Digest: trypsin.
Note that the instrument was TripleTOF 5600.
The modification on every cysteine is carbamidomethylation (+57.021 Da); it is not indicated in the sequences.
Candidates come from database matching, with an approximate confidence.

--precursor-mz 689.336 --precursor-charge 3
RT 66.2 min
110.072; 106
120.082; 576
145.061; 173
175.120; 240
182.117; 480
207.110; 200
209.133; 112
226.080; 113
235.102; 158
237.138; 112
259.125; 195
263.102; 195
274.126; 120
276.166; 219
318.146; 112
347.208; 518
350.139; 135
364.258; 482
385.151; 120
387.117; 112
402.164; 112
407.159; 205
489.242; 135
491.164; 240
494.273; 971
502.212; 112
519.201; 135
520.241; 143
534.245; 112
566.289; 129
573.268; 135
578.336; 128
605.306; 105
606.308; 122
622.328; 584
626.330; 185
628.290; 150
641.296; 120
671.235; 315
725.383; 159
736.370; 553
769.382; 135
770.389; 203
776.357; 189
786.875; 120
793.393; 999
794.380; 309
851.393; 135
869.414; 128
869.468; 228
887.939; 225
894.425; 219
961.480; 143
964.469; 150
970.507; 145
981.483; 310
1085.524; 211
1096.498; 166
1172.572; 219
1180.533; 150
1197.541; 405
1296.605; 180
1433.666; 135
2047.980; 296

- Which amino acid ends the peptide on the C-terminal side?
  Arginine, written R.

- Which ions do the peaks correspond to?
  y(1) (175.120) | y(2) (276.166) | y(3) (347.208) | y(4) (494.273) | y(5) (622.328) | y(6) (736.370) | y(7) (793.393) | y(9) (981.483) | y(10) (1096.498) | y(11) (1197.541) | y(12) (1296.605) | y(13) (1433.666) | y(16)++ (887.939) | y(17)++ (961.480) | b(2) (145.061) | b(4) (407.159) | b(5) (520.241) | b(7) (770.389) | b(8) (869.468) | b(9) (970.507) | b(10) (1085.524) | b(11) (1172.572) | b(15)++ (786.875) | y(5)-NH3 (605.306) | y(7)-NH3 (776.357) | y(11)-NH3 (1180.533) | b(12)-H2O++ (628.290) | b(16)-H2O++ (851.393) | int(FD) (263.102) | Imm-H (110.072) | Imm-F (120.082)

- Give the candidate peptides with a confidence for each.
  #1 GSFDIIHVTDSTGNQFATR, probability 99%

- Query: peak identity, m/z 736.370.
  The annotation at m/z 736.370 is y(6), which stands for the last 6 residues (NQFATR), charge 1+.

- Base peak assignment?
  For m/z 793.393, the assignment is y(7): the last 7 residues (GNQFATR), charge 1+.

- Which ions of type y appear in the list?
  y1, y2, y3, y4, y5, y6, y7, y9, y10, y11, y12, y13, y16 and y17.

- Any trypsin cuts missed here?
  Missed sites: 0.